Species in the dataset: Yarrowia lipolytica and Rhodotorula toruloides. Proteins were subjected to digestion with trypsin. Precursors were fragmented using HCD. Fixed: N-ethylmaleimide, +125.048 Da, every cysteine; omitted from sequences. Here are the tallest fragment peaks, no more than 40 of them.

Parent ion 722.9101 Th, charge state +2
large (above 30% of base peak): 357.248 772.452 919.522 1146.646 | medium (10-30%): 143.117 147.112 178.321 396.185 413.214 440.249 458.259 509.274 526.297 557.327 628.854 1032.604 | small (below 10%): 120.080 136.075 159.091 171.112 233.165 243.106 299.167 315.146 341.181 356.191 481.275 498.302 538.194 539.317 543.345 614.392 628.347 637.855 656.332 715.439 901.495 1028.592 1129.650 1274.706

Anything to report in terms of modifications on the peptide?
No modification to report.

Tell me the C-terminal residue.
Lysine, symbol K.

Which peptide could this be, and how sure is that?
GIQNLFGTASVPIK, 0.99

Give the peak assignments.
919.52 (y9) | 357.25 (y3) | 772.45 (y8) | 1146.65 (y11) | 1032.60 (y10) | 628.85 (y12-18(2+)) | 526.30 (b5) | 143.12 (a2) | 147.11 (y1) | 396.19 (b4-17) | 413.21 (b4) | 509.27 (b5-17) | 299.17 (b3) | 715.44 (y7) | 543.35 (y5) | 120.08 (imm. F) | 1274.71 (y12) | 356.19 (internal IQN) | 498.30 (a5) | 171.11 (b2) | 614.39 (y6) | 243.11 (internal QN) | 656.33 (b6-17) | 637.86 (y12(2+))